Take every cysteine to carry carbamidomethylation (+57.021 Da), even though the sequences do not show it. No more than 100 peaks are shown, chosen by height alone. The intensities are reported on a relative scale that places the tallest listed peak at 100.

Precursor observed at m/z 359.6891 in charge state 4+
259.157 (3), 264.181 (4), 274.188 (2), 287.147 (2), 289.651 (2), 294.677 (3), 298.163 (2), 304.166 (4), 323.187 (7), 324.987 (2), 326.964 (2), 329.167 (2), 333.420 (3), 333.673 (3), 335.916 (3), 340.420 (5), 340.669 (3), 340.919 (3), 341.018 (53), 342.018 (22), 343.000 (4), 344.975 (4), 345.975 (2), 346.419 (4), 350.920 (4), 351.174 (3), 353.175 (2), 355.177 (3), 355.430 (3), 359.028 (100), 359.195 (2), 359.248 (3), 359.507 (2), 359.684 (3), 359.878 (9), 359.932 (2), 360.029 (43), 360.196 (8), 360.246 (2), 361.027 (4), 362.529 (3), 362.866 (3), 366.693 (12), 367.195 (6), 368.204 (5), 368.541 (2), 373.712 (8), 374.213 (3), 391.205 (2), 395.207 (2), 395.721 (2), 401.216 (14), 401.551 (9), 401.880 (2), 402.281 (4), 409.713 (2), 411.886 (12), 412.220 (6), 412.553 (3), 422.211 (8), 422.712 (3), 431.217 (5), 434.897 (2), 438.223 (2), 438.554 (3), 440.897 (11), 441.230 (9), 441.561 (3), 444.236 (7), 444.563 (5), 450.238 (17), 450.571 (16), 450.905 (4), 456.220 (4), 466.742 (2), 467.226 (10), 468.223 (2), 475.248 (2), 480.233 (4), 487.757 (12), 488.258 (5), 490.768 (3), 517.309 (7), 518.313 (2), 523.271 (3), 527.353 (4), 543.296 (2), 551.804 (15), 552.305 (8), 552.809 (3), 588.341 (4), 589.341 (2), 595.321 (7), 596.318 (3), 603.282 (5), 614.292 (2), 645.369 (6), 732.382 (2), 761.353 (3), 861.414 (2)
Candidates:
  SFRPSDTGADKVR	99%
Molecular formula: C60H98N20O21
Calculated monoisotopic mass: 1434.7215 Da
Bond coverage: 10 of 12
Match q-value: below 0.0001
Protein: Glycosyl transferase, group 2 family protein (MXAN_1036, Q1DDH6)
Neutral mass: 1434.727 Da
Peak identities: y4++ 259.157 | y2+ 274.188 | y5++ 294.677 | y6++ 323.187 | parent-NH3++++ 355.430 | parent++++ 359.684 | parent++++ iso1 359.932 | y7++ 373.712 | y7++ iso1 374.213 | b3+ 391.205 | y11+++ 401.216 | y11+++ iso1 401.551 | y3+ 402.281 | y8++ 431.217 | y12+++ 450.238 | y12+++ iso1 450.571 | y12+++ iso2 450.905 | int. RPSD 456.220 | int. FRPS 488.258 | y4+ 517.309 | y4+ iso1 518.313 | y10++ 523.271 | y5+ 588.341 | y5+ iso1 589.341 | y6+ 645.369

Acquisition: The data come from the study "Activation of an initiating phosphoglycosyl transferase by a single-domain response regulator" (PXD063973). Sample from Myxococcus xanthus DK 1622. Cells grown exponentially in 1% CTT broth; whole-cell SLS lysis, trypsin digest and DIA, or biotin labelling, streptavidin pull-down and on-bead digest with DDA; nanoLC C18, Orbitrap Exploris 480, HCD. Conditions of this sample: strain: DK1622 background; material: cells. The peptides result from digestion with trypsin. Instrument: Orbitrap Exploris 480; fragmentation: HCD.